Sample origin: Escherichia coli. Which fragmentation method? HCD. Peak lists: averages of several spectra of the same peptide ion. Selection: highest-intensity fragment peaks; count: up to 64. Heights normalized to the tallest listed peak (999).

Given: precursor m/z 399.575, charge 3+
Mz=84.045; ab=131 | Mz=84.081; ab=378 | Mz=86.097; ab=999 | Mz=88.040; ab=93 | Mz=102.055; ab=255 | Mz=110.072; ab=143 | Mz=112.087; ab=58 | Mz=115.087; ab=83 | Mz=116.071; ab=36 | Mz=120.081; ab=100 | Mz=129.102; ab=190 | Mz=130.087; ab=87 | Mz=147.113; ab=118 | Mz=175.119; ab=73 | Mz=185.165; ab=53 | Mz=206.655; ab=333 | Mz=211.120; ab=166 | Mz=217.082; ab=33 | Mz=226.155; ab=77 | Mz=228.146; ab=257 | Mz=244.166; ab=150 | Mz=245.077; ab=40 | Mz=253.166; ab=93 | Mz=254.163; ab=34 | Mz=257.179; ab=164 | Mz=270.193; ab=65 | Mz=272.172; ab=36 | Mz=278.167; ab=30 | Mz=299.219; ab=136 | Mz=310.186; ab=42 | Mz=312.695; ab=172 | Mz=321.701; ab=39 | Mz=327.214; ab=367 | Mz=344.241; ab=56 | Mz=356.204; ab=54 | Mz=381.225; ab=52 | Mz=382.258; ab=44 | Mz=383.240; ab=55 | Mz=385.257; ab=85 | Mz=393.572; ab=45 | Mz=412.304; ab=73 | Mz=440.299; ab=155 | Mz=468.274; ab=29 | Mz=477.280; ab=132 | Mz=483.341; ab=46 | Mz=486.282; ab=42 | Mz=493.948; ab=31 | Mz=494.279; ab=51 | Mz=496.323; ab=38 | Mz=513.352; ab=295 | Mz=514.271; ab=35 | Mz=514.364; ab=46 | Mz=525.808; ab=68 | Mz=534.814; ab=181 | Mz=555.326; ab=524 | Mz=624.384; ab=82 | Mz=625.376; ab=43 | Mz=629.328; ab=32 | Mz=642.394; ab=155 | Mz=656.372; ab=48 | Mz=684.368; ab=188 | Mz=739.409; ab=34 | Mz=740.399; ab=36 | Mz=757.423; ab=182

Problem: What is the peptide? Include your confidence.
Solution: ARVIDELRPK
Certainty: 0.99
Close rivals: n/a

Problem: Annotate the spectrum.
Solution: y1 147.113, y2 244.166, y4 513.352, y4(2+) 257.179, y5 642.394, y5(2+) 321.701, y6 757.423, b2 228.146, b3 327.214, b4 440.299, b5 555.326, b5(2+) 278.167, b6 684.368, b8(2+) 477.280, b9(2+) 525.808, y1-H2O 129.102, y1-NH3 130.087, y2-H2O 226.155, y3-H2O 382.258, y3-NH3 383.240, y4-NH3 496.323, y5-H2O 624.384, y5-H2O(2+) 312.695, y6-H2O 739.409, y6-NH3 740.399, b2-NH3 211.120, b3-NH3 310.186, b8-H2O(2+) 468.274, a3 299.219, a4 412.304, a6 656.372, precursor-H2O(3+) 393.572, internal DE-CO 217.082, internal DE 245.077, internal RP 254.163, internal LR 270.193, imm E-H2O 84.045, imm K-NH3 84.081, imm L/I 86.097, imm D 88.040, imm E 102.055, imm R-NH3 112.087, y4 M+1 514.364

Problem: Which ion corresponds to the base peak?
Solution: Identity of m/z 86.097: imm L/I - the immonium ion of leucine or isoleucine.

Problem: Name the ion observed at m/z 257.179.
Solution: Peak at m/z 257.179, assigned y4(2+): the last 4 residues (LRPK), charge 2+.

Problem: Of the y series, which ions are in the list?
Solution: y1, y2, y4, y5 and y6.